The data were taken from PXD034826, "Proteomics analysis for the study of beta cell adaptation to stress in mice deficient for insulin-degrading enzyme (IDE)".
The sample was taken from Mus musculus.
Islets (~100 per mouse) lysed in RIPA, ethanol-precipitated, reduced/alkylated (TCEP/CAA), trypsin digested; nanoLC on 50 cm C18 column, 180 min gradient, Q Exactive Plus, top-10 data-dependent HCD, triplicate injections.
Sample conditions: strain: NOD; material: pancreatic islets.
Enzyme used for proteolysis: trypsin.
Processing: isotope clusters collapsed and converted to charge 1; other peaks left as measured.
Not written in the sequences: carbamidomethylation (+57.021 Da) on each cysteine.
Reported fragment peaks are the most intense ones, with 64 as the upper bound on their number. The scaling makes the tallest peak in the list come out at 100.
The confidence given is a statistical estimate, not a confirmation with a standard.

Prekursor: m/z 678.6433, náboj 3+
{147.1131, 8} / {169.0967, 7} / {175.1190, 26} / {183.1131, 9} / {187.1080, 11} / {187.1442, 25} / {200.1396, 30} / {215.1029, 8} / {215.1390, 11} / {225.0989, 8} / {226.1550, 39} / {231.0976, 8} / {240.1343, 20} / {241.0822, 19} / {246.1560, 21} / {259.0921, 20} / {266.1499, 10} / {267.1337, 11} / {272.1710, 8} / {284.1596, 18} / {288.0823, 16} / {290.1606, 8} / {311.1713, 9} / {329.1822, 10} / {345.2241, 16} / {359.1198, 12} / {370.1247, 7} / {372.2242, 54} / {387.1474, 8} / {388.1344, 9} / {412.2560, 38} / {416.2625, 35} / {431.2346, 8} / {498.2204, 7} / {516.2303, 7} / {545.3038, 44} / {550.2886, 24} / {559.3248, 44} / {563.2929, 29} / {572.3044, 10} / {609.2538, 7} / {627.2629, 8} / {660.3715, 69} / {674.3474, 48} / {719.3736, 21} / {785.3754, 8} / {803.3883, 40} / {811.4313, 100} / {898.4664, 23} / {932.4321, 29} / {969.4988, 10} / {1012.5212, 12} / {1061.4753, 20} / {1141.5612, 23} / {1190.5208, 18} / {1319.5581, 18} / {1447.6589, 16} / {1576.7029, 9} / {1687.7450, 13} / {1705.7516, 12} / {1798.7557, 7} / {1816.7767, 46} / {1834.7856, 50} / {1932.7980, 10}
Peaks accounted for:
mz,ion
175.1190,y1
183.1131,b2-NH3
200.1396,b2
246.1560,y2
311.1713,b3-H2O
329.1822,b3
345.2241,y3
370.1247,int. Q(+0.98)EE-H2O
388.1344,int. Q(+0.98)EE
416.2625,y4
516.2303,int. KQ(+0.98)EE
545.3038,y5
674.3474,y6
785.3754,y7-H2O
803.3883,y7
932.4321,y8
1061.4753,y9
1190.5208,y10
1319.5581,y11
1447.6589,y12
1576.7029,y13
1687.7450,y14-H2O
1705.7516,y14
1816.7767,y15-H2O
1834.7856,y15
Top candidate: AKQ(+0.98)EEKEEEEEEEAVAR (prob. 0.98)
PTMs: deamidation on Q3
Error: +0.4 ppm
Intensity explained: 41%
Backbone bonds with an ion: 15 of 16
Observed mass: 2032.908 Da